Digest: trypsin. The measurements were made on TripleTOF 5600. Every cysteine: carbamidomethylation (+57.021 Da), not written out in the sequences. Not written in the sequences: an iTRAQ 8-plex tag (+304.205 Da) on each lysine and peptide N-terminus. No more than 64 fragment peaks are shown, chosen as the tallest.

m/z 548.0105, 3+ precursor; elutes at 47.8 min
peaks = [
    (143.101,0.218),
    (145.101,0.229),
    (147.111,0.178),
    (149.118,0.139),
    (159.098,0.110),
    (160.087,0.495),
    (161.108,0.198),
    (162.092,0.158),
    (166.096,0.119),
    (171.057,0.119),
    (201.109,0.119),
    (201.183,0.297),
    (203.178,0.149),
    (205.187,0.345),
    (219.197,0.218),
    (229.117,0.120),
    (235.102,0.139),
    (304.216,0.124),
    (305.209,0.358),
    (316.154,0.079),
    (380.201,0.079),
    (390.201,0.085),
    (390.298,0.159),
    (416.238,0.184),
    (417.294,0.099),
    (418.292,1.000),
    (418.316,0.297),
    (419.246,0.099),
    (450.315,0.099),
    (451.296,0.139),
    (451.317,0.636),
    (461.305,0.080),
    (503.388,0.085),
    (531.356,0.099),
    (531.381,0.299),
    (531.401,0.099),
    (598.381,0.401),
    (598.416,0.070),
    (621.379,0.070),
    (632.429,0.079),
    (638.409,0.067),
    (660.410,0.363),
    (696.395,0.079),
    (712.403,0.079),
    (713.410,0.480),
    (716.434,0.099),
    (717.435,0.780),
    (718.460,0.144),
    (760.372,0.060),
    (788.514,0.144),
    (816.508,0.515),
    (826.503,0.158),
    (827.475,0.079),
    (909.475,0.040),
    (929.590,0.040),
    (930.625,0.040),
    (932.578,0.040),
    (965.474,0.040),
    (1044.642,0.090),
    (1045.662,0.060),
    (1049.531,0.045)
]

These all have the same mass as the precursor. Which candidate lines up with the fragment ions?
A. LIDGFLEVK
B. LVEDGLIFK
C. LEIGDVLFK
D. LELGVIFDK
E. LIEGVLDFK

Candidate E: LIEGVLDFK.

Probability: 90%
Matched peaks: [(229.117, "int. LD"), (305.209, "whole tag"), (390.298, "a1"), (418.292, "b1"), (451.317, "y1"), (503.388, "a2"), (531.381, "b2"), (598.381, "y2"), (632.429, "a3"), (660.410, "b3"), (696.395, "y3-NH3"), (713.410, "y3"), (717.435, "b4"), (788.514, "a5"), (816.508, "b5"), (826.503, "y4"), (929.590, "b6"), (1044.642, "b7")]